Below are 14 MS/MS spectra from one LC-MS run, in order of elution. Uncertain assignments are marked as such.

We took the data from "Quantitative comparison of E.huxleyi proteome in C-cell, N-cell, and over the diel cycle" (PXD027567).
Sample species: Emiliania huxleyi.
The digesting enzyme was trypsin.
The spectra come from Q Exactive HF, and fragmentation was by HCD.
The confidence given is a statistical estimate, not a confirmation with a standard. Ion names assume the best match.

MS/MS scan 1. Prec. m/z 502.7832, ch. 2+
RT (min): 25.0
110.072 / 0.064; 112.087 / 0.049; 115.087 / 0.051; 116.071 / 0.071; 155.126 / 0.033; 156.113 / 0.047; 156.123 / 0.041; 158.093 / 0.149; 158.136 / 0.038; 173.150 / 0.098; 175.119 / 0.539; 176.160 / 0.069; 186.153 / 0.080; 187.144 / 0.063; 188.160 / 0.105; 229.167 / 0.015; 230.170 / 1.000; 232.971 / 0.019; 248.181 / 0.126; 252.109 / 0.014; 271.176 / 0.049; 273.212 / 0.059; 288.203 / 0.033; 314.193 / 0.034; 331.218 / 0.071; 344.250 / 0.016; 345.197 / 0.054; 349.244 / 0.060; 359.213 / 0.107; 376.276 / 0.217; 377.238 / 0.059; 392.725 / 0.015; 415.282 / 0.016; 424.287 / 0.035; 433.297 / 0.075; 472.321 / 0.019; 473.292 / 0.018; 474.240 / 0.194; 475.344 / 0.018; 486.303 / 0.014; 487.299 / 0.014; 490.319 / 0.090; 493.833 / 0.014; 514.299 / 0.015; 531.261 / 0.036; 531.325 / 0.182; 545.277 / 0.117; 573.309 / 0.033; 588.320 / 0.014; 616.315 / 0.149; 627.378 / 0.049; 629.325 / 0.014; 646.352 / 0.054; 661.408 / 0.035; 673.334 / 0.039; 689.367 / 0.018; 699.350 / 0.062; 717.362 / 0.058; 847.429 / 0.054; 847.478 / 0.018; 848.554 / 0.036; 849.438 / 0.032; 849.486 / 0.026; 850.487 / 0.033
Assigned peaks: 175.12 = y1, 288.20 = y2, 531.33 = y5, 646.35 = y6, 359.21 = b1, 474.24 = b2, 545.28 = b3, 616.32 = b4, 717.36 = b5, 158.09 = y1-NH3, 271.18 = y2-NH3, 514.30 = y5-NH3, 629.33 = y6-NH3, 699.35 = b5-H2O, 331.22 = a1, 588.32 = a4, 689.37 = a5, 112.09 = Imm-R-NH3, 230.17 = intact tag
Likeliest peptide: [TMT6plex]-EDAATIR [80%]
Measured neutral mass: 1003.552 Da

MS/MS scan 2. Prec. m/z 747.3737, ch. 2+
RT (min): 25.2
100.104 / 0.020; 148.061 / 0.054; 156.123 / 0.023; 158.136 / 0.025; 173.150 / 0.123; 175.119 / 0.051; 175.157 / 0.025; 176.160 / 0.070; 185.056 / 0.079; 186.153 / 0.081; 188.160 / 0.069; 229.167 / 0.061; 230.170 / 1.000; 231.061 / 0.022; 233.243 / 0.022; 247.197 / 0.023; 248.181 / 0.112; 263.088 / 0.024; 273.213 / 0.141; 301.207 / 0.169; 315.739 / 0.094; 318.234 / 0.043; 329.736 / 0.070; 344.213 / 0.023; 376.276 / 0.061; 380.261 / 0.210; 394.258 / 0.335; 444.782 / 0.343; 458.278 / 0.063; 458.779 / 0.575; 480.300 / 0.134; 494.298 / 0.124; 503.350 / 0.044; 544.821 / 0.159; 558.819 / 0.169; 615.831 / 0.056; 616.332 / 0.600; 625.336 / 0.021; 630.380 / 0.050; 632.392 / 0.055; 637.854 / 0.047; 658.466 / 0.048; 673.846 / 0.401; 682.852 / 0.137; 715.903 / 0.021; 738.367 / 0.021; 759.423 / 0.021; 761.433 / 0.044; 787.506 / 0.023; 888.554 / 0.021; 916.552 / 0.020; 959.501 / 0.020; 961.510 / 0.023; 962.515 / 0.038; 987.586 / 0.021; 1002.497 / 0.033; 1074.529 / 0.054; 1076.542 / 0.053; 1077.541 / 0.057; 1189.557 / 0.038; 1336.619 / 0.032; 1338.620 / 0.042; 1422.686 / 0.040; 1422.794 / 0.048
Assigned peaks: 148.06 = y1, 263.09 = y2, 301.21 = b1, 658.47 = b2, 787.51 = b3, 916.55 = b4, 458.78 = b4++, 987.59 = b5, 494.30 = b5++, 558.82 = b6++, 616.33 = b7++, 673.85 = b8++, 273.21 = a1, 888.55 = a4, 738.37 = precursor-H2O++, 230.17 = intact tag
Likeliest peptide: [TMT6plex]-AK[TMT6plex]EEAEDDE [95%]
Chemical formula: C56[13C]8H102N12[15N]2O26; Precursor mass error: +2.0 ppm; Measured neutral mass: 1492.733 Da

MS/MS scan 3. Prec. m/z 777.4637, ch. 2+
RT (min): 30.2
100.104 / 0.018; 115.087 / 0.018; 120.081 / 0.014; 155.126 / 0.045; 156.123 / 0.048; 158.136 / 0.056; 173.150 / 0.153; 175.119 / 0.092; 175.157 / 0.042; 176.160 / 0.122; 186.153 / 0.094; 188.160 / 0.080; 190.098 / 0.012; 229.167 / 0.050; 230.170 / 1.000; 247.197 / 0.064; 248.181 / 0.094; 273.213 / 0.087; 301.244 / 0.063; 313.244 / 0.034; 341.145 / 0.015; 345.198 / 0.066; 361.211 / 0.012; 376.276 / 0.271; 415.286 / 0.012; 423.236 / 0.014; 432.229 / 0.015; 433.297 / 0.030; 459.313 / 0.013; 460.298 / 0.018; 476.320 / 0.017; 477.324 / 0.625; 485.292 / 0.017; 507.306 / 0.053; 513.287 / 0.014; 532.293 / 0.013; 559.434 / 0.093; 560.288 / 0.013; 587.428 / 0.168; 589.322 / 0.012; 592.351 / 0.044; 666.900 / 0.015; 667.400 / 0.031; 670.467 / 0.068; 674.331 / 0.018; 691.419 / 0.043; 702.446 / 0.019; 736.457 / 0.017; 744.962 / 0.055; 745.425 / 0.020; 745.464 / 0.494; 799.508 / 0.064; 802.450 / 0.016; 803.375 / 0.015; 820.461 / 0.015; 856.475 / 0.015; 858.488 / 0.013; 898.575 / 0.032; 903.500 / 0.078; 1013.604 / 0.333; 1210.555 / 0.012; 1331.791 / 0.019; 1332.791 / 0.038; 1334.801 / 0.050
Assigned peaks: 376.28 = y1, 477.32 = y2, 592.35 = y3, 691.42 = y4, 820.46 = y5, 587.43 = b1, 459.31 = y2-H2O, 460.30 = y2-NH3, 802.45 = y5-H2O, 903.50 = y6-CH4SO, 670.47 = b2-CH4SO, 799.51 = b3-CH4SO, 898.58 = b4-CH4SO, 1013.60 = b5-CH4SO, 559.43 = a1, 745.46 = precursor-CH4SO++, 230.17 = intact tag
Likeliest peptide: [TMT6plex]-K[TMT6plex]M[Oxidation]EVDTK[TMT6plex] [95%]
Chemical formula: C59[13C]12H123N12[15N]3O20S; Precursor mass error: +1.6 ppm; Measured neutral mass: 1552.913 Da

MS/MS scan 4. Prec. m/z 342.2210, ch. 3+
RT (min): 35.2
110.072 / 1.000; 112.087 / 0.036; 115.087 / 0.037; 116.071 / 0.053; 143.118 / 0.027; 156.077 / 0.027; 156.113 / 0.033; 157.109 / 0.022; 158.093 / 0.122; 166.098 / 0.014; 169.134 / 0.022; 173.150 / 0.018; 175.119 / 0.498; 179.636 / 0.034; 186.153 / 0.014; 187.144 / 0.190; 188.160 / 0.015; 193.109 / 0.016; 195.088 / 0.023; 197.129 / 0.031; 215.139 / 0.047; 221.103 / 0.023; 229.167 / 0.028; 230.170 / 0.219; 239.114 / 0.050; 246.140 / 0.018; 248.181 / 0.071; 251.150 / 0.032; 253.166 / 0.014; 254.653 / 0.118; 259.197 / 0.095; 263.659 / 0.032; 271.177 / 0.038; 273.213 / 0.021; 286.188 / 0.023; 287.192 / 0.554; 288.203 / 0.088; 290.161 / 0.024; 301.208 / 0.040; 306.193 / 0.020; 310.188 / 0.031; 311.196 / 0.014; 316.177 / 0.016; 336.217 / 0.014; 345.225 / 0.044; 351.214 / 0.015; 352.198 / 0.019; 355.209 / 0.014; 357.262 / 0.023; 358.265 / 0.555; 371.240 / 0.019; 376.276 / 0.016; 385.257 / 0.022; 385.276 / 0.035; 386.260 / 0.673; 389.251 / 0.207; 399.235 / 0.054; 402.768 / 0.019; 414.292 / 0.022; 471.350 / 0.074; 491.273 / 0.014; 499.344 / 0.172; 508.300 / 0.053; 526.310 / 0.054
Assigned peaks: 175.12 = y1, 288.20 = y2, 389.25 = y3, 526.31 = y4, 263.66 = y4++, 287.19 = b1, 386.26 = b2, 499.34 = b3, 157.11 = y1-H2O, 158.09 = y1-NH3, 271.18 = y2-NH3, 371.24 = y3-H2O, 508.30 = y4-H2O, 254.65 = y4-H2O++, 311.20 = y5-H2O++, 259.20 = a1, 358.27 = a2, 471.35 = a3, 336.22 = precursor-H2O+++, 187.14 = TL-CO internal, 197.13 = TL-H2O internal, 215.14 = TL internal, 221.10 = HT-H2O internal, 239.11 = HT internal, 251.15 = LH internal, 352.20 = LHT internal, 110.07 = Imm-H, 112.09 = Imm-R-NH3, 230.17 = intact tag
Likeliest peptide: [TMT6plex]-GVLHTLR [90%]
Chemical formula: C43[13C]4H82N13[15N]O11; Precursor mass error: +1.9 ppm; Measured neutral mass: 1023.641 Da

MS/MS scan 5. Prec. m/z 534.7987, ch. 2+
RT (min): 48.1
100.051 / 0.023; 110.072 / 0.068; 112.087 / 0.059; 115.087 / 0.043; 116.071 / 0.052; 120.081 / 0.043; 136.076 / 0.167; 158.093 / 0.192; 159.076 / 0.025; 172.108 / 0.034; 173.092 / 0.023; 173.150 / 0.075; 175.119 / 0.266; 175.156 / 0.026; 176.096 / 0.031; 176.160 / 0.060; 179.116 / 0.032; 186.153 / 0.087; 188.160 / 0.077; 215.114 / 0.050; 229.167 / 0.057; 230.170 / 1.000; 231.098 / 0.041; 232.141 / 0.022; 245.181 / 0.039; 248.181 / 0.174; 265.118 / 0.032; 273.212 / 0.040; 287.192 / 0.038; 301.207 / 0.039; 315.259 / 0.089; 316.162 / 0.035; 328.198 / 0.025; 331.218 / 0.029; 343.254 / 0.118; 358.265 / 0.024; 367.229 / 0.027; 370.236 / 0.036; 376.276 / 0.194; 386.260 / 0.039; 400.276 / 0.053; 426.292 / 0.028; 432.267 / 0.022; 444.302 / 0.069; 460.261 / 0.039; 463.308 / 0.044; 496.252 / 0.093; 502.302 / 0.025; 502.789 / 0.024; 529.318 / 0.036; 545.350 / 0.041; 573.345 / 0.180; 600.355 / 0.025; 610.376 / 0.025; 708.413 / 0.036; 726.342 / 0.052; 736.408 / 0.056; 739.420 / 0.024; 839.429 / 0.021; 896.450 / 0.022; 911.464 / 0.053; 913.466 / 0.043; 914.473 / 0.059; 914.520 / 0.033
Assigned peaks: 175.12 = y1, 232.14 = y2, 496.25 = y4, 726.34 = y6, 343.25 = b1, 444.30 = b2, 573.35 = b3, 736.41 = b4, 158.09 = y1-NH3, 215.11 = y2-NH3, 316.16 = y3-NH3, 426.29 = b2-H2O, 315.26 = a1, 545.35 = a3, 708.41 = a4, 112.09 = Imm-R-NH3, 136.08 = Imm-Y, 230.17 = intact tag
Likeliest peptide: [TMT6plex]-LTEYTGR [85%]
Chemical formula: C44[13C]4H78N11[15N]O15; Precursor mass error: +1.3 ppm; Measured neutral mass: 1067.583 Da

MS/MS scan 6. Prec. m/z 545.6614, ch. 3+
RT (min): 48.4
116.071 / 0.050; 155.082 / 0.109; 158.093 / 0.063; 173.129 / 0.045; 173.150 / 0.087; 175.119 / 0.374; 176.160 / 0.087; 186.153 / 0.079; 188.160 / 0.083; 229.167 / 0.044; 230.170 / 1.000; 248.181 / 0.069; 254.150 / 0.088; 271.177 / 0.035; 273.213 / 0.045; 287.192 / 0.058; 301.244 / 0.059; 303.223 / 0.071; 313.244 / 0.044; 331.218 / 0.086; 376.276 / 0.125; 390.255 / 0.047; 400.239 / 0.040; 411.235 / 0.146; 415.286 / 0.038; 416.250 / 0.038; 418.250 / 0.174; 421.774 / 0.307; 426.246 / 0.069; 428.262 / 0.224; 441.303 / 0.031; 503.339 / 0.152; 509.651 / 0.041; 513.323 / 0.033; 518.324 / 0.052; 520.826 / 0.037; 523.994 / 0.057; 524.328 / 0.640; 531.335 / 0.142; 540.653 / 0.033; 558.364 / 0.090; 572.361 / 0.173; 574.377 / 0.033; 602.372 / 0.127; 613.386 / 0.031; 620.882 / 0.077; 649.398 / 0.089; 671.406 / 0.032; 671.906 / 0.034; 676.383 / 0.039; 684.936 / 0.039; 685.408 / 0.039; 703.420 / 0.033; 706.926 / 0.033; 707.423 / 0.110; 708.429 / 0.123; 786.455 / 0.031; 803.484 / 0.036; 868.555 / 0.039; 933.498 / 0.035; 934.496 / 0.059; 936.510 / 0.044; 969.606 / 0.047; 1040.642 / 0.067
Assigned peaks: 175.12 = y1, 428.26 = y4, 331.22 = b1, 418.25 = b2, 531.34 = b3, 602.37 = b4, 703.42 = b5, 158.09 = y1-NH3, 411.24 = y4-NH3, 868.56 = y6-CH4SO, 969.61 = y7-CH4SO, 1040.64 = y8-CH4SO, 400.24 = b2-H2O, 513.32 = b3-H2O, 685.41 = b5-H2O, 786.46 = b6-CH4SO, 303.22 = a1, 390.26 = a2, 503.34 = a3, 574.38 = a4, 524.33 = precursor-CH4SO+++, 254.15 = PGV internal, 230.17 = intact tag
Likeliest peptide: [TMT6plex]-TSIATM[Oxidation]K[TMT6plex]PGVR [98%]
Chemical formula: C65[13C]8H129N17[15N]2O20S; Precursor mass error: +2.0 ppm; Measured neutral mass: 1633.962 Da

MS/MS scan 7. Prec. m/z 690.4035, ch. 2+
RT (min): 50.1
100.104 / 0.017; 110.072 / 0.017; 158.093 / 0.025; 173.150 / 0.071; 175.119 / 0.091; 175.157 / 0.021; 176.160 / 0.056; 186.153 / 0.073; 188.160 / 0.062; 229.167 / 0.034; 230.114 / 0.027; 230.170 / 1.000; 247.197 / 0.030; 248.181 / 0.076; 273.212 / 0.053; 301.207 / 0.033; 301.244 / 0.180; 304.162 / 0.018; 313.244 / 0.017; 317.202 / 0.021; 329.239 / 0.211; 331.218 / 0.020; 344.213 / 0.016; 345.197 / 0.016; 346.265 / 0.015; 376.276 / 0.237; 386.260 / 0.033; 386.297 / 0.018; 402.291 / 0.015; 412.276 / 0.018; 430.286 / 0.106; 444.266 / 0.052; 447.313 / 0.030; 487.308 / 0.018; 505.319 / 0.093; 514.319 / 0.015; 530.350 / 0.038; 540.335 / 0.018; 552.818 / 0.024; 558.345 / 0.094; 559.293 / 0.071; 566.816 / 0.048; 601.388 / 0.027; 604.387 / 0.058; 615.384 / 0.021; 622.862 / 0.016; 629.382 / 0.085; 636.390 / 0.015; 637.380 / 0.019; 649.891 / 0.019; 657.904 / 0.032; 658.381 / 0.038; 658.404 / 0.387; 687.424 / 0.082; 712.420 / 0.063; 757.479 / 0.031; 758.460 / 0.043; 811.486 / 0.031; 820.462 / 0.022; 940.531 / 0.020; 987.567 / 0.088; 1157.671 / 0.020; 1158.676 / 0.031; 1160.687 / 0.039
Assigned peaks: 376.28 = y1, 505.32 = y2, 604.39 = y3, 329.24 = b1, 430.29 = b2, 558.35 = b3, 629.38 = b4, 487.31 = y2-H2O, 687.42 = y4-CH4SO, 758.46 = y5-CH4SO, 987.57 = y7-CH4SO, 412.28 = b2-H2O, 540.34 = b3-H2O, 712.42 = b5-CH4SO, 811.49 = b6-CH4SO, 940.53 = b7-CH4SO, 301.24 = a1, 402.29 = a2, 530.35 = a3, 601.39 = a4, 658.40 = precursor-CH4SO++, 230.17 = intact tag
Likeliest peptide: [TMT6plex]-VTQAM[Oxidation]VEK[TMT6plex] [95%]
Chemical formula: C54[13C]8H108N12[15N]2O18S; Precursor mass error: +2.1 ppm; Measured neutral mass: 1378.792 Da

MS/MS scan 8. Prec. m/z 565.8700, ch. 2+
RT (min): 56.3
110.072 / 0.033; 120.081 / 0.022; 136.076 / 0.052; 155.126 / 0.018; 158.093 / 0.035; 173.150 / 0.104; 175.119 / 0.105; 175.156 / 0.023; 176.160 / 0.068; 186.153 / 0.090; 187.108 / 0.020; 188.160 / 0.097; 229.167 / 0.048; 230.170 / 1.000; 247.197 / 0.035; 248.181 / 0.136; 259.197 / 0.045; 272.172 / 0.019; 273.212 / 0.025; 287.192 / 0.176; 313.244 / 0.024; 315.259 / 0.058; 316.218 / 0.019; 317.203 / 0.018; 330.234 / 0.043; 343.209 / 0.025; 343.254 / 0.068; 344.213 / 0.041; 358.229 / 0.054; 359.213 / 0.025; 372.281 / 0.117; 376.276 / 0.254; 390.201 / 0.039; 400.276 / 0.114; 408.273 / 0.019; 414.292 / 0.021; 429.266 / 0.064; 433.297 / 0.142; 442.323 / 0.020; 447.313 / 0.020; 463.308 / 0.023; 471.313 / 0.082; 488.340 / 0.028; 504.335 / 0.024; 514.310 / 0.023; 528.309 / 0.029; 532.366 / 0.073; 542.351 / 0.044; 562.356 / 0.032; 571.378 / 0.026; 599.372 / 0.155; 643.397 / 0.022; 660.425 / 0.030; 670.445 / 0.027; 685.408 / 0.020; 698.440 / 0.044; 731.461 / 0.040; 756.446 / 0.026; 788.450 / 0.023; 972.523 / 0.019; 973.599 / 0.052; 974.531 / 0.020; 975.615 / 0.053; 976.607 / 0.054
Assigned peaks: 376.28 = y1, 433.30 = y2, 532.37 = y3, 660.43 = y5, 731.46 = y6, 343.25 = b1, 400.28 = b2, 471.31 = b3, 542.35 = b4, 599.37 = b5, 698.44 = b6, 571.38 = y4-H2O, 643.40 = y5-NH3, 315.26 = a1, 372.28 = a2, 670.45 = a6, 230.17 = intact tag
Likeliest peptide: [TMT6plex]-LGAAGVGK[TMT6plex] [55%]; or [TMT6plex]-LGAAVGGK[TMT6plex] [20%]
Two adjacent residues could be the other way round.
Measured neutral mass: 1129.725 Da

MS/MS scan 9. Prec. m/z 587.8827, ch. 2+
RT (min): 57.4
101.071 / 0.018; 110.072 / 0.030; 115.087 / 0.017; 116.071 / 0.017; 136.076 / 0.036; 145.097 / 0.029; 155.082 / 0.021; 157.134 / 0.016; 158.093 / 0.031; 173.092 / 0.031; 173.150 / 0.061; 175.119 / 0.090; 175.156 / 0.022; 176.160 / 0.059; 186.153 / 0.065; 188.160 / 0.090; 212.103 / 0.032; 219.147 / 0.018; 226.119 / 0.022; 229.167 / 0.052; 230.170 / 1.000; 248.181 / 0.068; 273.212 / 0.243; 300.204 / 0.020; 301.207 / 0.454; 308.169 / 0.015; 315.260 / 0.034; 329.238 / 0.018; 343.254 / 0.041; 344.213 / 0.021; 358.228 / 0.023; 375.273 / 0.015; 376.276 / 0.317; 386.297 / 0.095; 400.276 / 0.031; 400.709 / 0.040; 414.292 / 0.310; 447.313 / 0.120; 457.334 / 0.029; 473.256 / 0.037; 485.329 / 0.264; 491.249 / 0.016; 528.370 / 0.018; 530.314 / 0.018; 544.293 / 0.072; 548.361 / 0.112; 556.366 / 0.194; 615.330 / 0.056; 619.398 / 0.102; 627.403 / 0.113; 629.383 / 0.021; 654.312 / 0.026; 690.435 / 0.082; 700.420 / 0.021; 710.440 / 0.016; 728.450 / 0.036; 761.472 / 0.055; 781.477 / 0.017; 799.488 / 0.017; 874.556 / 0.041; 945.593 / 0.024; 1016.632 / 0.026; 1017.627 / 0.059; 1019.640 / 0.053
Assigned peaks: 376.28 = y1, 447.31 = y2, 548.36 = y3, 619.40 = y4, 690.44 = y5, 761.47 = y6, 874.56 = y7, 301.21 = b1, 414.29 = b2, 485.33 = b3, 556.37 = b4, 627.40 = b5, 728.45 = b6, 799.49 = b7, 710.44 = b6-H2O, 781.48 = b7-H2O, 273.21 = a1, 386.30 = a2, 457.33 = a3, 528.37 = a4, 145.10 = AT-CO internal, 155.08 = AT-H2O internal, 173.09 = AT internal, 230.17 = intact tag
Likeliest peptide: [TMT6plex]-ALAAATAK[TMT6plex] [98%]
Chemical formula: C47[13C]8H97N11[15N]2O14; Precursor mass error: +1.8 ppm; Measured neutral mass: 1173.751 Da

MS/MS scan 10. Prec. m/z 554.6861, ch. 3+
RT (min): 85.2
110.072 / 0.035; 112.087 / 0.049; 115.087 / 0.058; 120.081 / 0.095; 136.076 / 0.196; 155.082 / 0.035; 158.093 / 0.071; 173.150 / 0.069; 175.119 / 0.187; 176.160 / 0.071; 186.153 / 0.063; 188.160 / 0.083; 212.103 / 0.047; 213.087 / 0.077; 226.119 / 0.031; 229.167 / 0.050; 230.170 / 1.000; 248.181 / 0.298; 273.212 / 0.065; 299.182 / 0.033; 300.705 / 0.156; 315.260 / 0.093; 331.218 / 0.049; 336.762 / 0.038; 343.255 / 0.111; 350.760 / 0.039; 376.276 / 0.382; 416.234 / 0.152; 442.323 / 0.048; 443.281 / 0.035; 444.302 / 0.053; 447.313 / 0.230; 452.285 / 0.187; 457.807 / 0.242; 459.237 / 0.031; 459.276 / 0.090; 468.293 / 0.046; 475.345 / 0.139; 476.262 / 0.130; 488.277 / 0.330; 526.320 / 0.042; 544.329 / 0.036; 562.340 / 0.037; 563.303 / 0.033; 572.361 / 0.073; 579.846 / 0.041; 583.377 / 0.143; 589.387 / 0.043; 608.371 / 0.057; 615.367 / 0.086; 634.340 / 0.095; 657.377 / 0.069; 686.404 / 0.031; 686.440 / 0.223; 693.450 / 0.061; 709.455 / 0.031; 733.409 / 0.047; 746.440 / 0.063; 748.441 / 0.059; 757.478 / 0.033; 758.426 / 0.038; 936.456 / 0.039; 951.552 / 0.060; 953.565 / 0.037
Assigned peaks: 376.28 = y1, 447.31 = y2, 562.34 = y3, 748.44 = y5, 343.26 = b1, 350.76 = b2++, 457.81 = b4++, 608.37 = b7++, 544.33 = y3-H2O, 315.26 = a1, 230.17 = intact tag
Likeliest peptide: [TMT6plex]-LK[TMT6plex]VDSVDAK[TMT6plex] [90%]
Chemical formula: C66[13C]12H135N14[15N]3O21; Precursor mass error: +2.0 ppm; Measured neutral mass: 1661.036 Da

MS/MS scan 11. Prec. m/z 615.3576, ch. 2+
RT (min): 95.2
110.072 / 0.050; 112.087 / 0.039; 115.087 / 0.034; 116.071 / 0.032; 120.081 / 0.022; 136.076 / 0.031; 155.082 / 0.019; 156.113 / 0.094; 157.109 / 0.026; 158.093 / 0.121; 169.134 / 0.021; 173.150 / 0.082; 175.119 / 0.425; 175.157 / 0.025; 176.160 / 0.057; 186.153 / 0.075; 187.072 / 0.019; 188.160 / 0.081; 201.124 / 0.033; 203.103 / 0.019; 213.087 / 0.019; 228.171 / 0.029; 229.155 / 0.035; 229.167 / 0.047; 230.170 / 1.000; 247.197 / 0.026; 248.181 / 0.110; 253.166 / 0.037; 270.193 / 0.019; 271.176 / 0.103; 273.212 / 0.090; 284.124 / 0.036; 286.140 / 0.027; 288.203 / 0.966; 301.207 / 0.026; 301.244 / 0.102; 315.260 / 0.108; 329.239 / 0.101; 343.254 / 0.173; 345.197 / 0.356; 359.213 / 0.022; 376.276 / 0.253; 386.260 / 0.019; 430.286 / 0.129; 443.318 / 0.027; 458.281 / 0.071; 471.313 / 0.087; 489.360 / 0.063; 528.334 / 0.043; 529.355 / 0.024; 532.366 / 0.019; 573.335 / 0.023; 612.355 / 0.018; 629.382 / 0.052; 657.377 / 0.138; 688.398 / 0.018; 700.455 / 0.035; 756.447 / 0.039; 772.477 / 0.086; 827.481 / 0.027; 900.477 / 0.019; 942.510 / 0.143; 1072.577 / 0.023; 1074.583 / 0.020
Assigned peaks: 175.12 = y1, 288.20 = y2, 573.34 = y5, 343.25 = b1, 471.31 = b2, 528.33 = b3, 657.38 = b4, 756.45 = b5, 827.48 = b6, 942.51 = b7, 157.11 = y1-H2O, 158.09 = y1-NH3, 270.19 = y2-H2O, 271.18 = y2-NH3, 315.26 = a1, 443.32 = a2, 629.38 = a4, 286.14 = GEV internal, 112.09 = Imm-R-NH3, 230.17 = intact tag
Likeliest peptide: [TMT6plex]-LQGEVADLR [95%]
Chemical formula: C50[13C]4H93N14[15N]O17; Precursor mass error: +2.3 ppm; Measured neutral mass: 1228.701 Da

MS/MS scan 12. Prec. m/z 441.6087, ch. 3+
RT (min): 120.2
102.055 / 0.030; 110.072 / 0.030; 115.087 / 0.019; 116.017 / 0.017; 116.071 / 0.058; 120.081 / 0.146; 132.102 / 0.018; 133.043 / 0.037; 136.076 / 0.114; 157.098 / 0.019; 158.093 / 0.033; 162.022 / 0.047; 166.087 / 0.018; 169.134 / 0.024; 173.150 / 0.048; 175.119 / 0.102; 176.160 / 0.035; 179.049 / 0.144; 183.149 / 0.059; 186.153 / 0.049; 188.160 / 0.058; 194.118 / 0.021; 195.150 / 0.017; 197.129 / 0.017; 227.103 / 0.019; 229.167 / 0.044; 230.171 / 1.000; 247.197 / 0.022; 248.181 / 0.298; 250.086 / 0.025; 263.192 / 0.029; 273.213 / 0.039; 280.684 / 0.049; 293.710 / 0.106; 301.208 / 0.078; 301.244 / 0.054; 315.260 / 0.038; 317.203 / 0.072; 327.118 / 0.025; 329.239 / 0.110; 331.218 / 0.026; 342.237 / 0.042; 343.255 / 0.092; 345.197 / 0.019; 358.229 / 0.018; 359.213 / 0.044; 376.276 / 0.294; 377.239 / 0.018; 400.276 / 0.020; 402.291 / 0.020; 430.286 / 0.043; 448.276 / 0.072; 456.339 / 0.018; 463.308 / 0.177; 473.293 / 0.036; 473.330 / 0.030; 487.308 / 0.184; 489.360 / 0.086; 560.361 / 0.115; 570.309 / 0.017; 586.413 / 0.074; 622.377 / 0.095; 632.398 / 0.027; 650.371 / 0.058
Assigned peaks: 376.28 = y1, 463.31 = y2, 560.36 = y3, 280.68 = y3++, 317.20 = b1, 430.29 = b2, 487.31 = b3, 650.37 = b4, 402.29 = a2, 622.38 = a4, 136.08 = Imm-Y, 230.17 = intact tag
Likeliest peptide: [TMT6plex]-SLGYLPSK[TMT6plex] [90%]
Chemical formula: C56[13C]8H105N11[15N]2O16; Precursor mass error: +2.4 ppm; Measured neutral mass: 1321.804 Da

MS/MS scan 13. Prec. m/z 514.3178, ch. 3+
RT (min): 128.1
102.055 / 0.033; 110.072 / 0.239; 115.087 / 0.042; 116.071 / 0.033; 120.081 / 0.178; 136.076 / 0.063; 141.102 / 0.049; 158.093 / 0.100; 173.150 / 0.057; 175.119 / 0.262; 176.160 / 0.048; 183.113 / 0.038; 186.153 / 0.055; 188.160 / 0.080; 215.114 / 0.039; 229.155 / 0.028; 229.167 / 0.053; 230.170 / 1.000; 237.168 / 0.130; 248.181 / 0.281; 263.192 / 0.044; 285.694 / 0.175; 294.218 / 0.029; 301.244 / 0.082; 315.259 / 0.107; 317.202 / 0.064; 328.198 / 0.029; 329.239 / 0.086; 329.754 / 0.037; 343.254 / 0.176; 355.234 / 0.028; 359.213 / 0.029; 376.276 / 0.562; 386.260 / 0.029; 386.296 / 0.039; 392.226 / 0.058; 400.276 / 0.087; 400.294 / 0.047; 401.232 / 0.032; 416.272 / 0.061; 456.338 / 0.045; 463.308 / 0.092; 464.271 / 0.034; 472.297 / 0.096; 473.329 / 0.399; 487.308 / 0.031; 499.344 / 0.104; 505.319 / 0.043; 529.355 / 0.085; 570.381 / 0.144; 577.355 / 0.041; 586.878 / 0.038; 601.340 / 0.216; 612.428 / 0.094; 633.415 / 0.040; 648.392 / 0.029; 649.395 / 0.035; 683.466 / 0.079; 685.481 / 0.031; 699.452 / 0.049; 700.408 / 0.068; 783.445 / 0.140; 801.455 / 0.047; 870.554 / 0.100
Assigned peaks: 376.28 = y1, 473.33 = y2, 237.17 = y2++, 570.38 = y3, 285.69 = y3++, 343.25 = b1, 472.30 = b2, 601.34 = b3, 700.41 = b4, 801.46 = b5, 783.45 = b5-H2O, 315.26 = a1, 102.06 = Imm-E, 230.17 = intact tag
Likeliest peptide: [TMT6plex]-IEEVTVAPPK[TMT6plex] [98%]
Chemical formula: C65[13C]8H123N13[15N]2O20; Precursor mass error: +2.5 ppm; Measured neutral mass: 1539.932 Da

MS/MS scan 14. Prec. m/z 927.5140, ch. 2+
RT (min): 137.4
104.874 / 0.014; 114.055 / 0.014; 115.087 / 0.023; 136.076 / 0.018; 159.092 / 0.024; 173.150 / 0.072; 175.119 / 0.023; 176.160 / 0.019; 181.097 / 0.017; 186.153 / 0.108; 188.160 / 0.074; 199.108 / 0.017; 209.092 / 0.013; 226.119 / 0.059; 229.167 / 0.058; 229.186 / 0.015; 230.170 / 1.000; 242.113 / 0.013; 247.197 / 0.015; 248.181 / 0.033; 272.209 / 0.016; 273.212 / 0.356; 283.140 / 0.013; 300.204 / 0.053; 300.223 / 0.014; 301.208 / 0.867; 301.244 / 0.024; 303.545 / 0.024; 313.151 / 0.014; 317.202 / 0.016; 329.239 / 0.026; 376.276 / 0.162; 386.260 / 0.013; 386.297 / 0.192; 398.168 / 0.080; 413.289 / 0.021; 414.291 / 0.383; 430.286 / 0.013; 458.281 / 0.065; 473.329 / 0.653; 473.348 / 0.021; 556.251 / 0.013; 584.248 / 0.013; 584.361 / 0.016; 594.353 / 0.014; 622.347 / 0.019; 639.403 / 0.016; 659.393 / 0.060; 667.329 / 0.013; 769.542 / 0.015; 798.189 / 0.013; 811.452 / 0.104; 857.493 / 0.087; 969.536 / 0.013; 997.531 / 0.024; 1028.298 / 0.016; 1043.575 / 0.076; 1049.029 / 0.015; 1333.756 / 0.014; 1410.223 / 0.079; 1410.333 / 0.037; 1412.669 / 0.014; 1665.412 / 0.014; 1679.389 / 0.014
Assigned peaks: none
Likeliest peptide: not identified
Measured neutral mass: 1853.013 Da